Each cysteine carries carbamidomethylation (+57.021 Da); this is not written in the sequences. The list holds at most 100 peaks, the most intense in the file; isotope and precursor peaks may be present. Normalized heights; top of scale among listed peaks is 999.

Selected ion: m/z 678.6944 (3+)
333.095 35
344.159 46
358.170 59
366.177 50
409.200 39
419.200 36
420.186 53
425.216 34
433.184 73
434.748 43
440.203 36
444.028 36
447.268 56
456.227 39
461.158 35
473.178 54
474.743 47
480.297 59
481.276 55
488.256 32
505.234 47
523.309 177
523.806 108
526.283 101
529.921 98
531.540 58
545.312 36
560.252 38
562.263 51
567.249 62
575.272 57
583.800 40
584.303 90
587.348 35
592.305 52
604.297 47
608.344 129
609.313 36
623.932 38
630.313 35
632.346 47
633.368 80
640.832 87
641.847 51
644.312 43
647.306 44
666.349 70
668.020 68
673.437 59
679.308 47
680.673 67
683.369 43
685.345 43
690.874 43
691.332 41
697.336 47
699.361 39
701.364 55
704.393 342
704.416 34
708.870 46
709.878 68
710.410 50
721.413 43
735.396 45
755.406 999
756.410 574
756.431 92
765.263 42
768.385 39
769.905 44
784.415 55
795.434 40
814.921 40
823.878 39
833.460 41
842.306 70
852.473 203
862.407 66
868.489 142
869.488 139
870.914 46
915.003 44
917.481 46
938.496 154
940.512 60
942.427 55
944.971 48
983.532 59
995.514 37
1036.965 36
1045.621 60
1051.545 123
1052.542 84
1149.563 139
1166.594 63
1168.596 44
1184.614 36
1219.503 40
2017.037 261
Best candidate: KYDLLAFSNNLFQYGIK
Match probability: 90%
PTMs: none; Molecular formula: C97H144N22O26; Theoretical neutral mass: 2033.0622 Da; Order not fixed by the main ion series: K1-L5, Q13-K17
Peak identities: y6+ at 755.41; y6+ isotope at 756.41; b6+ at 704.39; b8+ at 938.50; y7+ at 868.49; y7+ isotope at 869.49; b10-NH3+ at 1149.56; y5+ at 608.34; b5+ at 633.37; b10+ at 1166.59; b10-NH3++ at 575.27; y12++ at 701.36; internal AFSN at 420.19; y10++ at 592.31; y16-NH3++ at 944.97; y7++ at 434.75; b7-H2O+ at 833.46; b10++ at 583.80

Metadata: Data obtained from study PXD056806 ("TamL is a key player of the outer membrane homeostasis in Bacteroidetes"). Organism of origin: Flavobacterium johnsoniae. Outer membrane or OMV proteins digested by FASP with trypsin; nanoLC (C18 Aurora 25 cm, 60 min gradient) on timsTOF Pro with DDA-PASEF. Conditions of this sample: medium: CYE medium. For digestion, trypsin was used. Instrument of acquisition: timsTOF Pro.